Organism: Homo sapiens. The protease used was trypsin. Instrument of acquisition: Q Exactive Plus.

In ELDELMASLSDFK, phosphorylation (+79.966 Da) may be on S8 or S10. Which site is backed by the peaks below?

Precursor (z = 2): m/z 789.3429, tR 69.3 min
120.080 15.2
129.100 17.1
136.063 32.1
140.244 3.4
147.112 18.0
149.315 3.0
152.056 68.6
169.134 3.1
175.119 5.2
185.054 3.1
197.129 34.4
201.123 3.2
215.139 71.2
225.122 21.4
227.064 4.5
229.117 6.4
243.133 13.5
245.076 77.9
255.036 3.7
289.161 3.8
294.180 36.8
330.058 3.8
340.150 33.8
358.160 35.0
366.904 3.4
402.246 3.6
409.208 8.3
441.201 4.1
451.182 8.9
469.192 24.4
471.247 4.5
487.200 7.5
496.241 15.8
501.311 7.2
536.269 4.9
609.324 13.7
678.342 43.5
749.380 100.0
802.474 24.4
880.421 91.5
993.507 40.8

Localization to S8 is in line with y4 at 496.241 and y5 at 609.324; localization to S10 is not. The site is S8, that is, ELDELMAS[+79.9663]LSDFK.

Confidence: high, 99%
Peak labels:
- imm. F, 120.08
- y1, 147.11
- int(LS), 201.12
- a2, 215.14
- b2-H2O, 225.12
- int(DE-H2O), 227.06
- int(LD), 229.12
- b2, 243.13
- int(DE), 245.08
- y2, 294.18
- b3-H2O, 340.15
- b3, 358.16
- y3, 409.21
- b4-H2O, 469.19
- int(LDEL), 471.25
- b4, 487.20
- y4, 496.24
- y5, 609.32
- y6-H3PO4, 678.34
- y7-H3PO4, 749.38
- y8-H3PO4, 880.42
- y9-H3PO4, 993.51